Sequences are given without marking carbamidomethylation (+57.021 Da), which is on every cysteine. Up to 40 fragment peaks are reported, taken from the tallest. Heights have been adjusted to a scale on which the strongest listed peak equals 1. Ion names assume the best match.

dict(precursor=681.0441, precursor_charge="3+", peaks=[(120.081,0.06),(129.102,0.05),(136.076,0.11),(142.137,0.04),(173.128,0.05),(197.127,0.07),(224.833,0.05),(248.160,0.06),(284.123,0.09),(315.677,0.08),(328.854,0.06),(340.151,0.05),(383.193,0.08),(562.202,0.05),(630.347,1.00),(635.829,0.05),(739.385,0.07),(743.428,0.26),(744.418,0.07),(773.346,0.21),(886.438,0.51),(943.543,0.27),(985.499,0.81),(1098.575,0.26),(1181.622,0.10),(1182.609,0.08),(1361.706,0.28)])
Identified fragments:
y1-H2O: 129.102
y2: 248.160
internal PGE: 284.123
y6++: 315.677
internal PGEV: 383.193
y6: 630.347
y7: 743.428
b6: 773.346
b7: 886.438
y9: 943.543
b8: 985.499
b9: 1098.575
b10-H2O: 1181.622
b10-NH3: 1182.609
Proposed peptides:
#1 [Carbamyl]-TLDERDIVITVLPGEVTK (35%)

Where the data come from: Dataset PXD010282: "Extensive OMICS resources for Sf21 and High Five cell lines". The study covers Spodoptera frugiperda and Trichoplusia ni. Recorded for this sample: strain: High Five; material: cells; extract: tryptic peptides, high pH reversed-phase prefractionated; method: MaxQuant Andromeda peak list, HCD FTMS. The protein sample was treated with trypsin for digestion. Multiply charged fragments may be listed at their singly charged m/z, since the data were charge-deconvoluted.